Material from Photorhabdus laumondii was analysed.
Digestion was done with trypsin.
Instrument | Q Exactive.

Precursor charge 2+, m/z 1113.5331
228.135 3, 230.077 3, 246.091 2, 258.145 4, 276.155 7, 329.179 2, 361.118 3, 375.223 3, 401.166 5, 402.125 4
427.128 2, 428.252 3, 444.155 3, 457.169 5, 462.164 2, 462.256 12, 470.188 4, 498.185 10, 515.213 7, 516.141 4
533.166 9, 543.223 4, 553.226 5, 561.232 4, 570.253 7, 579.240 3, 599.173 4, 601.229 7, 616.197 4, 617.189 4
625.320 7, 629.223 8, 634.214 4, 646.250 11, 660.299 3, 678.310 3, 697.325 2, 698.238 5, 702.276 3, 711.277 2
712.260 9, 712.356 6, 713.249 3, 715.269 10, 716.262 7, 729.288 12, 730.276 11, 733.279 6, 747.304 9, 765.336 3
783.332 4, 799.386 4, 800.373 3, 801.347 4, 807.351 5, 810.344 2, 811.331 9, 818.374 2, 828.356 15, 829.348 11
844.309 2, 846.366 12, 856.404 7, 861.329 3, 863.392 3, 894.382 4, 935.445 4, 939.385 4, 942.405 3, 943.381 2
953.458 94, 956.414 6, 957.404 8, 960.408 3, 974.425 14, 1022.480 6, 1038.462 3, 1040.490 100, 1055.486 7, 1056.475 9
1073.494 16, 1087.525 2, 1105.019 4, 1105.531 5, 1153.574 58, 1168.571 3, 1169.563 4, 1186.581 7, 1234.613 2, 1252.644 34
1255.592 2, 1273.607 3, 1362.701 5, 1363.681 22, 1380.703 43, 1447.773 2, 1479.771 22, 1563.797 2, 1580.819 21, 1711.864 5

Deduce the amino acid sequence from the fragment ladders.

The precursor appears at m/z 1113.5331 with charge 2+; its neutral mass is 2225.052 Da.

y ions in order from the C-terminus, measured from water plus a proton (19.018):
y2 276.155: +257.137 = a gap consistent with E + K, or R + T
y3 375.223: +99.068 = V
y4 462.256: +87.033 = S
y5 625.320: +163.064 = Y
y6 712.356: +87.036 = S
y7 799.386: +87.030 = S
y8 856.404: +57.018 = G
y9 953.458: +97.054 = P
y10 1040.490: +87.032 = S
y11 1153.574: +113.084 = L/I
y12 1252.644: +99.070 = V
y13 1380.703: +128.059 = Q
y14 1479.771: +99.068 = V
y15 1580.819: +101.048 = T
y16 1711.864: +131.045 = M
Step from the last y ion to MH+: 514.19 = an open gap

For the b series, read from the N-terminus and start from a proton (1.007):
b(n) 401.166: +400.159 = an open gap
b(n) 515.213: +114.047 = N
b(n) 646.250: +131.037 = M
b(n) 747.304: +101.054 = T
b(n) 846.366: +99.062 = V
b(n) 974.425: +128.059 = Q
b(n) 1073.494: +99.069 = V
b(n) 1186.581: +113.087 = L/I
b(n) 1273.607: +87.026 = S

Result: <gap 400.159>NMTVQVLSPGSSYSV<gap 257.137>, incomplete where a mass is shown. L = Leu or Ile.

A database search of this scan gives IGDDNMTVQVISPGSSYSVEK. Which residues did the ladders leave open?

400.159 = IGDD (calculated 400.159)
257.137 = EK (calculated 257.138)
Peptide mass: 2225.052 Da (calculated).

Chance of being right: 99%
What each peak is: y10+ 1040.490, y9+ 953.458, y11+ 1153.574, y13+ 1380.703, y12+ 1252.644, y13-NH3+ 1363.681, y14+ 1479.771, y15+ 1580.819, b10+ 1073.494, b8-H2O+ 828.356, b9+ 974.425, y4+ 462.256, b7-H2O+ 729.288, b8+ 846.366, b8-NH3+ 829.348, b7-NH3+ 730.276, b6+ 646.250, b5-NH3+ 498.185, b7+ 747.304, b10-NH3+ 1056.475, b9-NH3+ 957.404, b6-NH3+ 629.223, b10-H2O+ 1055.486, y2+ 276.155, y8+ 856.404, y5+ 625.320, b5+ 515.213, b11+ 1186.581, b9-H2O+ 956.414, y10-H2O+ 1022.480, y6+ 712.356, precursor-NH3++ M+1 1105.531, y13-H2O+ 1362.701, y16+ 1711.864, b4+ 401.166, y7+ 799.386, y9-H2O+ 935.445, internal GDDN 402.125, a3+ 258.145, b11-H2O+ M+1 1169.563, precursor-NH3++ 1105.019, y3+ 375.223, internal TVQV 428.252, internal DN 230.077, b12+ 1273.607, internal PGSSYS 579.240, b11-H2O+ 1168.571, internal DNM 361.118, internal VQ 228.135, internal DNMT 462.164, b12-H2O+ 1255.592, internal TVQ 329.179, y15-NH3+ 1563.797, internal NM 246.091, a8+ 818.374